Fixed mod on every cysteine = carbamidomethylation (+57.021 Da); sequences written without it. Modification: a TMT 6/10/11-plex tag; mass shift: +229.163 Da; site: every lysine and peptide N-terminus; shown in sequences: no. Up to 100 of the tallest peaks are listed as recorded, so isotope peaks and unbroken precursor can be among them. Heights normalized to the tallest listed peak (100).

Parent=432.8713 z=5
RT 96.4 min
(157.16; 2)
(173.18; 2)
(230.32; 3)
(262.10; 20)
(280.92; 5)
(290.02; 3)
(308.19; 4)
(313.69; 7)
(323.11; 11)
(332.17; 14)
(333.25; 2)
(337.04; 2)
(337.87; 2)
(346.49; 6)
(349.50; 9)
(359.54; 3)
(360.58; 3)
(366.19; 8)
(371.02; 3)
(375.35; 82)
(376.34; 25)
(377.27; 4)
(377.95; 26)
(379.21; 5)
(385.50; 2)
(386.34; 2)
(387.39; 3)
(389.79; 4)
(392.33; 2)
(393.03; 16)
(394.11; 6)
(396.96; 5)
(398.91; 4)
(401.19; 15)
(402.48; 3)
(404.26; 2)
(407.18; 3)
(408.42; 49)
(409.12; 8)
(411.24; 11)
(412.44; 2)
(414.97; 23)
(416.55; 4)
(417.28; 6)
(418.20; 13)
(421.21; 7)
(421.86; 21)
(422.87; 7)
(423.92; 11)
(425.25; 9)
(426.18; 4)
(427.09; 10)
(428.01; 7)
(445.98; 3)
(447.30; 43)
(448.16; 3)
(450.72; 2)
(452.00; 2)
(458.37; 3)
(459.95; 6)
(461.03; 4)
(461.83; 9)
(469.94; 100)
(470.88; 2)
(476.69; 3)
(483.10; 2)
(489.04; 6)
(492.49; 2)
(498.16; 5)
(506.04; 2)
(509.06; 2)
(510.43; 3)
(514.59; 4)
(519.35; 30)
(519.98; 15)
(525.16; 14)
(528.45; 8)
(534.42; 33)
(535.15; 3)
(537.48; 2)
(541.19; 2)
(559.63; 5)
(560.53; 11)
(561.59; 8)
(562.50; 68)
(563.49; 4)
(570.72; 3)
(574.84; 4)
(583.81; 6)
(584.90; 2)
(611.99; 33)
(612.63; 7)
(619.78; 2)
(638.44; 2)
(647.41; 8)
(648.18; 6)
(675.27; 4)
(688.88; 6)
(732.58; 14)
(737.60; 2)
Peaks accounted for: 447.30 y2, 560.53 y3, 349.50 y4^2, 377.95 y5^2, 519.35 y8^2, 393.03 b4^2, 562.50 b7^2, 375.35 b7^3, 611.99 b8^2, 408.42 b8^3, 647.41 b9^2, 732.58 b11^2, 469.94 y7^2 or b10^3, 448.16 y2+i
Peptide matches:
1. RRIEPLEVALGHLAK	firm
Modified residues: only the fixed ones | Elemental formula: C92[13C]8H172N26[15N]2O24 | Precursor mass error: -5.0 ppm | Intensity explained: 48% | Bond coverage: 8 of 14 | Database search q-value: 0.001 | Taxon: Mus musculus

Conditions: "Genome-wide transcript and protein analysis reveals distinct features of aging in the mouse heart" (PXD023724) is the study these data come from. This sample is of Mus musculus origin. The sample: strain: Diversity Outbred; material: heart; mixed in run: 10 mice of ages 6, 12 and 18 months, both sexes. Proteins were cut into peptides with trypsin. Instrument used: Orbitrap Fusion. Fragmentation used: CID. Low-resolution MS/MS; allow 0.5 m/z on fragment masses.